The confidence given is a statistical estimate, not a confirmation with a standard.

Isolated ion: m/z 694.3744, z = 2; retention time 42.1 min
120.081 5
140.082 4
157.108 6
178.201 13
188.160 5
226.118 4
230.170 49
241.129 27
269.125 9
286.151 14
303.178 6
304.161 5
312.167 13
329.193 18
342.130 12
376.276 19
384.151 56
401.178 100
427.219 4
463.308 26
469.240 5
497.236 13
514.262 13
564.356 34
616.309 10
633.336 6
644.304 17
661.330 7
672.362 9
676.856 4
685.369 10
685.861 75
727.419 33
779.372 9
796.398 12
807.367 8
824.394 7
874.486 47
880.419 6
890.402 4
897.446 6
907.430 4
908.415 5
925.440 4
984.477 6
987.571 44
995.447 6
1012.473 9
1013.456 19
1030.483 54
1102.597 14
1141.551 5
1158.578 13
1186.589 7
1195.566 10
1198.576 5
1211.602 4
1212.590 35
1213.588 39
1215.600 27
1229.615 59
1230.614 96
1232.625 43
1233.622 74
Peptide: REDIFYTSK[TMT6plex] (prob. 0.99)
Formula: C60[13C]4H99N14[15N]O19 | Monoisotopic mass: 1386.7346 Da | Precursor mass error: -0.3 ppm | Explained intensity: 50% | Cleavages seen: 7 of 8 | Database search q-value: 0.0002 | Residues the ladder does not order: R1-E2
Peak assignments: y1 (376.276) | y2 (463.308) | y3 (564.356) | y4 (727.419) | y5 (874.486) | y6 (987.571) | y7 (1102.597) | b2 (286.151) | b3 (401.178) | b4 (514.262) | b5 (661.330) | b6 (824.394) | b7 (925.440) | b8 (1012.473) | b2-NH3 (269.125) | b3-NH3 (384.151) | b4-NH3 (497.236) | b5-NH3 (644.304) | b6-NH3 (807.367) | b7-H2O (907.430) | b7-NH3 (908.415) | b8-NH3 (995.447) | a5 (633.336) | a6 (796.398) | a7 (897.446) | a8 (984.477) | precursor-H2O(2+) (685.369) | precursor-NH3(2+) (685.861) | F immonium (120.081) | intact tag (230.170)

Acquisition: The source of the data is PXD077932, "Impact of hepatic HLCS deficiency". This sample is of Mus musculus origin. Enzyme used for proteolysis: trypsin. Spectra from Orbitrap Fusion Lumos, fragmentation method HCD.